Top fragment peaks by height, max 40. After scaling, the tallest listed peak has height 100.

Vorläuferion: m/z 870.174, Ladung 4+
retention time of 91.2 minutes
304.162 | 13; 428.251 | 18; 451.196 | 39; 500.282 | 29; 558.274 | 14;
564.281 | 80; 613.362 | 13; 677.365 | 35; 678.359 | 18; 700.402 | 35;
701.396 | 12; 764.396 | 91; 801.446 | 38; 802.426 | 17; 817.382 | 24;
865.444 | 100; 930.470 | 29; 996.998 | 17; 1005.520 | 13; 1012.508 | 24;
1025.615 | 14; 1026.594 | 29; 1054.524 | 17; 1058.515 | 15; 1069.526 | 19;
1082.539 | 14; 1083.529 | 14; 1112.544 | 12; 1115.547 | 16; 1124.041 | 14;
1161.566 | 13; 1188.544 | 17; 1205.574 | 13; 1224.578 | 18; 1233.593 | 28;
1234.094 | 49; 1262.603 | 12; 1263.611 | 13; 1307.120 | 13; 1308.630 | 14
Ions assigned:
304.162	y2
428.251	b4
451.196	y3
500.282	y4-CH4SO
558.274	b11(2+)
564.281	y4
613.362	y5-CH4SO
677.365	y5
764.396	y6
801.446	y7-CH4SO
802.426	b15-H2O(2+)
817.382	b8
865.444	y7
930.470	b9
996.998	b18(2+)
1012.508	y8
1058.515	b10
1069.526	y9
1082.539	b21(2+)
1115.547	b11
1124.041	b22-H2O(2+)
1161.566	b23(2+)
1224.578	b25-H2O(2+)
1233.593	b25(2+)
1234.094	b25(2+) iso1
1262.603	b12
1263.611	b12 iso1
1307.120	b26(2+)
Proposed peptide: KLADQCTGLQGFLVFHSFGGGTGSGFTSLLM(ox)ER
Estimated confidence: very strong, 99%
Competing matches: nothing close
Modified residues: oxidation on M31
Monoisotopic mass: 3476.6857 Da
Matched intensity: 79%
Cleavages seen: 17 of 32
Precursor neutral mass: 3476.667 Da
Order not fixed by the main ion series: K1-D4, Q5-G8, L13-F18, T22-G23, E32-R33

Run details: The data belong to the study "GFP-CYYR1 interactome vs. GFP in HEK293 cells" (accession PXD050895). The specimen is from Homo sapiens. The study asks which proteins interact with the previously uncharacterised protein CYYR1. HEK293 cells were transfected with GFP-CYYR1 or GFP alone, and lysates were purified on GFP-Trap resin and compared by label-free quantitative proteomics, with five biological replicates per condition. Recorded for this sample: strain: HEK293; material: cell lysate; extract: GFP-Trap affinity pull-down. Cleavage enzyme: trypsin. Data were collected with HCD fragmentation on Q Exactive HF-X.